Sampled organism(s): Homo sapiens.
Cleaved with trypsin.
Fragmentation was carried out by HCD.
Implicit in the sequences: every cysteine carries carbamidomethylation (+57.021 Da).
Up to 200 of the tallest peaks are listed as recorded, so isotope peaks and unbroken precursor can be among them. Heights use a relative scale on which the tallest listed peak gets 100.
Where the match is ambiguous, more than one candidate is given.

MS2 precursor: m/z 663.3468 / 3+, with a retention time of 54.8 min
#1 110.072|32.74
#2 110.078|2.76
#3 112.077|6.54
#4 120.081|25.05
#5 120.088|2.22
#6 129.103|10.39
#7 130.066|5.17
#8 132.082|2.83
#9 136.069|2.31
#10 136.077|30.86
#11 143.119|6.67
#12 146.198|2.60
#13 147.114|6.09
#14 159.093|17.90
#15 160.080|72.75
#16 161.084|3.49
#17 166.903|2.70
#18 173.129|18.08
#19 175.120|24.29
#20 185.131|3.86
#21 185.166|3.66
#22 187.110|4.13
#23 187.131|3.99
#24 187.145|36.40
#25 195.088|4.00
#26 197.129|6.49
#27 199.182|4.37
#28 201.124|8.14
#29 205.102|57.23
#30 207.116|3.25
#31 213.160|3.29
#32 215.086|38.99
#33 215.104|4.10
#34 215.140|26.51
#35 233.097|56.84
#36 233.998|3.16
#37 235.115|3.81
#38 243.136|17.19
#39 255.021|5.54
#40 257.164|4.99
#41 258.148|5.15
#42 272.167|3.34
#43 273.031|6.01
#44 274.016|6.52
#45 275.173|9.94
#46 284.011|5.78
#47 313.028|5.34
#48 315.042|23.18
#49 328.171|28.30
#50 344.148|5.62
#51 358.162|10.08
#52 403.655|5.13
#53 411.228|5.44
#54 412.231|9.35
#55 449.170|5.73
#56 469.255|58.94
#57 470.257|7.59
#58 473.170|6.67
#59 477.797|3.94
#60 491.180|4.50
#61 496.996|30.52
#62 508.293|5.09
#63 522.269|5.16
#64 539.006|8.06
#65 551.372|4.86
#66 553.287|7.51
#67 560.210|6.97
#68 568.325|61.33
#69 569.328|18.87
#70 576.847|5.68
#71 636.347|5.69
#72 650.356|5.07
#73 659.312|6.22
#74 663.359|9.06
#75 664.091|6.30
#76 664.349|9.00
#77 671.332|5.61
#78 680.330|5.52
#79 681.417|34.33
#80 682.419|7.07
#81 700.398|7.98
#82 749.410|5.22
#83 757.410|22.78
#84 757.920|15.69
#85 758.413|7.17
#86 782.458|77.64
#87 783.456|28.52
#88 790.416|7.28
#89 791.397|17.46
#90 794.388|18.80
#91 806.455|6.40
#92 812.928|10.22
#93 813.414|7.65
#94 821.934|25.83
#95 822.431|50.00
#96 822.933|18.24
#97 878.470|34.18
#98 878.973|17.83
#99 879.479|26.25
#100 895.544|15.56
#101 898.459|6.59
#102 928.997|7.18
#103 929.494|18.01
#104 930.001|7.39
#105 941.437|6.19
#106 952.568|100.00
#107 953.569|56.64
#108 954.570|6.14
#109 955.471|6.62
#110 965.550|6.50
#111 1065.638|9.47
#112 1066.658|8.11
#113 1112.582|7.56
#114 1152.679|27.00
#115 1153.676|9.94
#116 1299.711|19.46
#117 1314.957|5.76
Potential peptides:
#1 MTIEDVM[+15.9949]SLGITLVGHQK - firm
Explained intensity: 67%
Backbone bonds with an ion: 16 of 17
Protein: Ephrin type-A receptor 7 (EPHA7, Q15375)
Location: 958-975
Taxon: Homo sapiens
Peak labels: 952.568 -> y_9 | 782.458 -> y_7 | 568.325 -> y_5 | 469.255 -> y_4 | 205.102 -> a_2 | 233.097 -> b_2 | 953.569 -> y_9 isotope | 822.431 -> y_15++ isotope | 215.086 -> b_2-H2O | 187.145 -> int. TI-CO | 681.417 -> y_6 | 878.470 -> y_16++ | 110.072 -> immonium H | 783.456 -> y_7 isotope | 328.171 -> b_3-H2O | 1152.679 -> y_11 | 215.140 -> int. TI | 879.479 -> y_16++ 2nd isotope | 821.934 -> y_15++ | 757.410 -> y_14++ | 1299.711 -> y_12 | 569.328 -> y_5 isotope | 822.933 -> y_15++ 2nd isotope | 173.129 -> int. SL-CO | 878.973 -> y_16++ isotope | 243.136 -> int. IE | 895.544 -> y_8 | 129.103 -> y_1-H2O | 812.928 -> y_15-H2O++ | 358.162 -> int. IED | 275.173 -> y_2 | 1153.676 -> y_11 isotope | 1065.638 -> y_10 | 412.231 -> y_3 | 201.124 -> int. SL | 813.414 -> y_15-NH3++ | 470.257 -> y_4 isotope | 928.997 -> y_17++ | 682.419 -> y_6 isotope | 197.129 -> int. TI-H2O | 954.570 -> y_9 2nd isotope | 147.114 -> y_1 | 449.170 -> int. DVM[+15.9949]S | 576.847 -> y_11++ | 344.148 -> int. EDV | 258.148 -> y_2-NH3 | 650.356 -> y_12++ | 257.164 -> y_2-H2O | 491.180 -> int. EDVM[+15.9949] | 187.110 -> int. DV-CO | 215.104 -> int. DV | 195.088 -> int. GH | 185.166 -> int. LV-CO | 213.160 -> int. LV